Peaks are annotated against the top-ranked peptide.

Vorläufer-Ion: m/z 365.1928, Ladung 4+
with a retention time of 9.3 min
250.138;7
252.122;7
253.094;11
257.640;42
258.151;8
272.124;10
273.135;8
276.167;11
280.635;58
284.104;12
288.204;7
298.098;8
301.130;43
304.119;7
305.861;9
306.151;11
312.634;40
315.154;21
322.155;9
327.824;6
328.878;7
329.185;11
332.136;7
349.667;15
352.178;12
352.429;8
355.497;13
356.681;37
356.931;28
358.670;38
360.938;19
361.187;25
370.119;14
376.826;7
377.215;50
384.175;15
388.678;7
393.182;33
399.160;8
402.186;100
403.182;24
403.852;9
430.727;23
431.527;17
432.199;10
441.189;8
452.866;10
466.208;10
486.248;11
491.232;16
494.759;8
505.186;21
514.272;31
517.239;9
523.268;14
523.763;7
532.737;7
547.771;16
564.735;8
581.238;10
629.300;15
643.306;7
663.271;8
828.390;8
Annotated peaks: [(430.727, "y(7)++"), (494.759, "y(8)++ +Q"), (523.268, "y(9)++ +G"), (329.185, "y(3)-H2O"), (486.248, "y(8)-NH3++"), (514.272, "y(9)-H2O++"), (491.232, "b(8)-NH3++"), (547.771, "b(9)-NH3++"), (360.938, "precursor-NH3++++"), (361.187, "precursor-NH3++++ isotope")]
Ranked matches:
#1 KHFGQDRELEAK (prob. 90%)
Molecular formula: C63H100N20O20 | Monoisotopic mass: 1456.7423 Da | Mass error: -0.1 ppm | Share of listed intensity explained: 16% | Cleavages seen: 3 of 11 | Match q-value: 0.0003 | Protein: Transcription termination/antitermination protein NusA (nusA, Q1DAM8) | Position in protein: 44-55 | Species: Myxococcus xanthus | Measured neutral mass: 1456.742 Da | Order not fixed by the main ion series: K1-F3, D6-K12

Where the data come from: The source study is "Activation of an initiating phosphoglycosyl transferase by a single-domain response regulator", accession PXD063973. The specimen is from Myxococcus xanthus DK 1622. Sample details: strain: DK1622 background; material: cells. Protein digestion was performed with trypsin. Data were collected with HCD fragmentation on Orbitrap Exploris 480.